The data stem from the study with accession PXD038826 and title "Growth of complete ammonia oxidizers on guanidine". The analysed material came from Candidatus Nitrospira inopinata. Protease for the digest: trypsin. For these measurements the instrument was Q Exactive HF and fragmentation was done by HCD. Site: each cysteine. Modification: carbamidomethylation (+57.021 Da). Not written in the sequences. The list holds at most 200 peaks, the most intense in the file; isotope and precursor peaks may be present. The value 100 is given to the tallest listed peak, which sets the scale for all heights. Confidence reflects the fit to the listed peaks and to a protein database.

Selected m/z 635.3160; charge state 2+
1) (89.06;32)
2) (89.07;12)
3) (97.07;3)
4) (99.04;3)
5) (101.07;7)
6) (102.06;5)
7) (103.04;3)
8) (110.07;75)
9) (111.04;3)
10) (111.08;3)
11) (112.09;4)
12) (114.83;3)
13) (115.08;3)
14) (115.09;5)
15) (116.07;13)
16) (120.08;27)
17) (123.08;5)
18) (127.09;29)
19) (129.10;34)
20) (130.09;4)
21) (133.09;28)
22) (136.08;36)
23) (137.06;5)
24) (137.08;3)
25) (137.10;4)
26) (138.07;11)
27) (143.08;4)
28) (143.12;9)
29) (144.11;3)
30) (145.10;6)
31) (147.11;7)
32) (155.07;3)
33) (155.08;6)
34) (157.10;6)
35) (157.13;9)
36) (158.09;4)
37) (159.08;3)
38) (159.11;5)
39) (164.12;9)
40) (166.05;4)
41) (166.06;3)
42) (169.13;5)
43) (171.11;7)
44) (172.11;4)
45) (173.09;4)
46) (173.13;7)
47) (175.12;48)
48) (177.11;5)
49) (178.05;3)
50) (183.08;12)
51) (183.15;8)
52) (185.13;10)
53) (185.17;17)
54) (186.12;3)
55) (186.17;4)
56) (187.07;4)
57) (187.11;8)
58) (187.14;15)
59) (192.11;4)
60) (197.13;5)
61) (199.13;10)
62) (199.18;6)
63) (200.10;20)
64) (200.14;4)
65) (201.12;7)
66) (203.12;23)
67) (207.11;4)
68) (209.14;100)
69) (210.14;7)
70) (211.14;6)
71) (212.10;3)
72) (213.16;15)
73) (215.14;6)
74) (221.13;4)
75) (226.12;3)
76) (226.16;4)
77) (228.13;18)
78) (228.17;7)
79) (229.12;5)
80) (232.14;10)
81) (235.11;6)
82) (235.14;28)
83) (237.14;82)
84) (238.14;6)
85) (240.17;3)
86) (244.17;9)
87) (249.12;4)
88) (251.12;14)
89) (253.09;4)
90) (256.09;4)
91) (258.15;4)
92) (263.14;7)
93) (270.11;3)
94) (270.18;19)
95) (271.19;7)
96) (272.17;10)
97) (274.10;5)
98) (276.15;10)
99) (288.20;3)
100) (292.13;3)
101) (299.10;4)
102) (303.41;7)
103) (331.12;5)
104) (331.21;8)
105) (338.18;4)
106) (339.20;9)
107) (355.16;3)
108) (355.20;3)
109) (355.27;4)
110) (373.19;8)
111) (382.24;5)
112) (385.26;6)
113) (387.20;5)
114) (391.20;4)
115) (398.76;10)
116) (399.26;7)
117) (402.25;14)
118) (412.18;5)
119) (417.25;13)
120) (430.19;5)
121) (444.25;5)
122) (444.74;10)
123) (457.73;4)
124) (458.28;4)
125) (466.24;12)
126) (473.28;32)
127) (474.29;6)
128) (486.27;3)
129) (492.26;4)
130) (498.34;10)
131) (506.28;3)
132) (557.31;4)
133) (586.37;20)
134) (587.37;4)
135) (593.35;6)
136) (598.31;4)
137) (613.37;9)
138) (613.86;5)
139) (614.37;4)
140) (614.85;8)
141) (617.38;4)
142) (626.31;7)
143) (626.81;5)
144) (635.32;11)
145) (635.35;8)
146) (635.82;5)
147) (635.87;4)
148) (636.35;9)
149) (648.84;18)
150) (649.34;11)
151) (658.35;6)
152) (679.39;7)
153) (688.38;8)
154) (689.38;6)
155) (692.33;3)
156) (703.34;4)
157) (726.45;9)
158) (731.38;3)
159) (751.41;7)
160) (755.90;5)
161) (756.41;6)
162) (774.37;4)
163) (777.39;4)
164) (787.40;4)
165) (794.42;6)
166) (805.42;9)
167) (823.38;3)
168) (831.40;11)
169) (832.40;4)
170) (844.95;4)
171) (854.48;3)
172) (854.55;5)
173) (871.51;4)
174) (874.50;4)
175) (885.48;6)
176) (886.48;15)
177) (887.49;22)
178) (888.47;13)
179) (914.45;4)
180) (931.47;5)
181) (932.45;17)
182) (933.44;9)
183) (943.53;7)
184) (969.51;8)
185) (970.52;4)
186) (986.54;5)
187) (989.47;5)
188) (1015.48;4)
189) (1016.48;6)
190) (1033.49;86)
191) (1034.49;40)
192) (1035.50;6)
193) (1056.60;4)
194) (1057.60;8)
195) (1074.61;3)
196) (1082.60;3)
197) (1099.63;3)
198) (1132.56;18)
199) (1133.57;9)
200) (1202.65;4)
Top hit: HVTTGAGNDLER
How sure: 0.99
Molecular formula: C51H84N18O20; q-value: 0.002; Protein match: ATP-dependent zinc metalloprotease FtsH (ftsH, A0A0S4KSK5); Protein's organism: Candidatus Nitrospira; Measured neutral mass: 1268.617 Da
Assignments: 175.12 y1+, 417.25 y3+, 703.34 y6+, 774.37 y7+, 831.40 y8+, 932.45 y9+, 1033.49 y10+, 1132.56 y11+, 237.14 b2+, 338.18 b3+, 158.09 y1-NH3+, 1015.48 y10-H2O+, 209.14 a2+, 626.31 precursor-H2O++, 635.32 precursor++, 102.06 E immonium, 110.07 H immonium, 112.09 R-NH3 immonium, 111.08 H immonium isotope, 210.14 a2+ isotope, 238.14 b2+ isotope, 626.81 precursor-H2O++ isotope, 635.82 precursor++ isotope, 832.40 y8+ isotope, 933.44 y9+ isotope, 1034.49 y10+ isotope, 1035.50 y10+ 2nd isotope, 1133.57 y11+ isotope